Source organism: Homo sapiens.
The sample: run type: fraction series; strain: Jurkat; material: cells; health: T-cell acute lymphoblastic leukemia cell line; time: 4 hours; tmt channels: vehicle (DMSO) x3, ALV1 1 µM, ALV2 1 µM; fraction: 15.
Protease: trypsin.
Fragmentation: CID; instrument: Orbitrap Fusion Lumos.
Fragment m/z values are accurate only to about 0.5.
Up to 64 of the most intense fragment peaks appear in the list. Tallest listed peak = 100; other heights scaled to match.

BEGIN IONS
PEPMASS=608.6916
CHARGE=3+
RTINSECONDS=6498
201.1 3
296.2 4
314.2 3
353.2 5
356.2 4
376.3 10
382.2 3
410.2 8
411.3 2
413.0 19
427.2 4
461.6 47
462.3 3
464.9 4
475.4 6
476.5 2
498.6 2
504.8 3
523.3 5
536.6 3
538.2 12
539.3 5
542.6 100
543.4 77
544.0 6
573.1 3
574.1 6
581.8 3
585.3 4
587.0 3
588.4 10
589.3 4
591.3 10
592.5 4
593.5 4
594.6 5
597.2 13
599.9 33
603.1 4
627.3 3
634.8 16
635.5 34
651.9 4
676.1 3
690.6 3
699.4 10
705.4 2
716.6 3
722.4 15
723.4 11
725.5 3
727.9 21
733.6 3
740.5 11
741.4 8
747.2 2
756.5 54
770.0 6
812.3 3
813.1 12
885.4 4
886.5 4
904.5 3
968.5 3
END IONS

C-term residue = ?
K = lysine.

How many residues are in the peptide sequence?
It contains 15 residues.

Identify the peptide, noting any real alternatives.
1) EALGGQALYPHVLVK(tmt) (0.99)

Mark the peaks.
201.1 b2
296.2 b3-H2O
353.2 b4-H2O
376.3 y1
410.2 b5-H2O
411.3 b5-H2O 13C
413.0 y5²⁺
461.6 y6²⁺
475.4 y2
476.5 y2 13C
538.2 b6-H2O
588.4 y3
589.3 y3 13C
599.9 y8²⁺
627.3 b7
634.8 y9²⁺
699.4 y10²⁺
722.4 b8-H2O
727.9 y11²⁺
740.5 b8

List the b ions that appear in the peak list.
b2, b7 and b8.